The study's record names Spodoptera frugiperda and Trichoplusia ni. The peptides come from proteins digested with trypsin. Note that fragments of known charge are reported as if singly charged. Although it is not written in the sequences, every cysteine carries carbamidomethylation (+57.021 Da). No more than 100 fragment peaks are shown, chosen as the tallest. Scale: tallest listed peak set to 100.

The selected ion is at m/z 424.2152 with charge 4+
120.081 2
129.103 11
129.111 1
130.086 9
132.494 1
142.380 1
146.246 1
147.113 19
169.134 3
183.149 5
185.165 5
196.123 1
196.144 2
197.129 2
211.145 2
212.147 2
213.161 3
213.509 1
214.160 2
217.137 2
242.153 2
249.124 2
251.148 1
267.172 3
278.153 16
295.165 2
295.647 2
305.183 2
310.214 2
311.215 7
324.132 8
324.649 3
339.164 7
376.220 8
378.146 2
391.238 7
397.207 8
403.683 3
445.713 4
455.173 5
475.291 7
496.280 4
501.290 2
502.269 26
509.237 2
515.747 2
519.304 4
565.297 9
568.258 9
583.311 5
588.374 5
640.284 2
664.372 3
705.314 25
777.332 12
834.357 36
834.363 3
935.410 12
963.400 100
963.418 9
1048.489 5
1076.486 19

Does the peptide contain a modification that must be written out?
Modifications to report: none.

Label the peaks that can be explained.
147.113 [y1 +K] | 278.153 [y2 +M] | 391.238 [y3 +L] | 196.123 [y3(2+)] | 519.304 [y4 +Q] | 324.132 [b3 +DAH] | 455.173 [b4 +M] | 568.258 [b5 +I] | 705.314 [b6 +H] | 834.357 [b7 +E] | 963.400 [b8 +E] | 1076.486 [b9 +L] | 129.103 [y1-18] | 130.086 [y1-17] | 501.290 [y4-18] | 502.269 [y4-17] | 935.410 [a8] | 1048.489 [a9] | 185.165 [int(LV-28)] | 213.161 [int(LV)] | 242.153 [int(QL)] | 509.237 [int(IHEE)]

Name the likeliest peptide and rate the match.
DAHMIHEELVQLMK (prob. 99%)

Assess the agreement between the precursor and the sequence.
Since the calculated m/z is 424.2155, the error works out to -0.6 ppm.

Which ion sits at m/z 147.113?
The signal at m/z 147.113 is annotated y1: the last residue (K), charge 1+.

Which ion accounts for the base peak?
m/z 963.400 is assigned as b8, that is, the first 8 residues (DAHMIHEE), charge 1+.

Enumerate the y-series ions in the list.
y1, y2, y3 and y4.